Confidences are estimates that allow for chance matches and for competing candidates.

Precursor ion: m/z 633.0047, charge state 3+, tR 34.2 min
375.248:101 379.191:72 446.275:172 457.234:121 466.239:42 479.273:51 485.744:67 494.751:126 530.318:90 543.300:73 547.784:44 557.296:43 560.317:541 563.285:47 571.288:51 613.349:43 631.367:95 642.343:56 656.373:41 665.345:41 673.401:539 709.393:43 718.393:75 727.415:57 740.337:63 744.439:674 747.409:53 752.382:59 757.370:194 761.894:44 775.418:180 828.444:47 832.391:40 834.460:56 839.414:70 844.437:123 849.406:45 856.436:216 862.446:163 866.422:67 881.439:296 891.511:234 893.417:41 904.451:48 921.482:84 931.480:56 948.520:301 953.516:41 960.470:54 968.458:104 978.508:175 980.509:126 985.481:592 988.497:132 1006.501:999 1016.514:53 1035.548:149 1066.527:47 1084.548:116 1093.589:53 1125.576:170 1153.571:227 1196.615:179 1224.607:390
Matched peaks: y4 446.275, y5 560.317, y6 673.401, y7 744.439, y8 891.511, y9 948.520, y10 1035.548, b4 530.318, b5 631.367, b6 718.393, b7 775.418, b8 862.446, b10 1006.501, b11 1153.571, b12 1224.607, b15++ 761.894, y5-NH3 543.300, y6-NH3 656.373, y7-NH3 727.415, b5-H2O 613.349, b8-H2O 844.437, b9-H2O 931.480, b9-H2O++ 466.239, b10-H2O 988.497, b10-H2O++ 494.751, a10 978.508, a11 1125.576, a12 1196.615
Interpretation: RPYLTSGSSGFALNAISR
Confidence in the match: 99%
Mods: none
Cleavages seen: 12 of 17
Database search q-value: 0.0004
Residues the ladder does not order: R1-L4, I16-R18

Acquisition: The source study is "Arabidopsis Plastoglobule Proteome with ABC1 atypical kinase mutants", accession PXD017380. Sample source (organism): Arabidopsis thaliana. Thylakoids pelleted from leaf homogenate; plastoglobules released by sonication and floated on sucrose, lyophilized; SDS-PAGE, lanes cut into 7 or 9 slices, in-gel trypsin digestion; label-free nano-LC-MS/MS on Q Exactive. Conditions of this sample: strain: Col-0; time: 2.5 weeks growth; medium: soil, 16 hour photoperiod. Proteins were proteolysed with trypsin. Acquisition instrument: Q Exactive.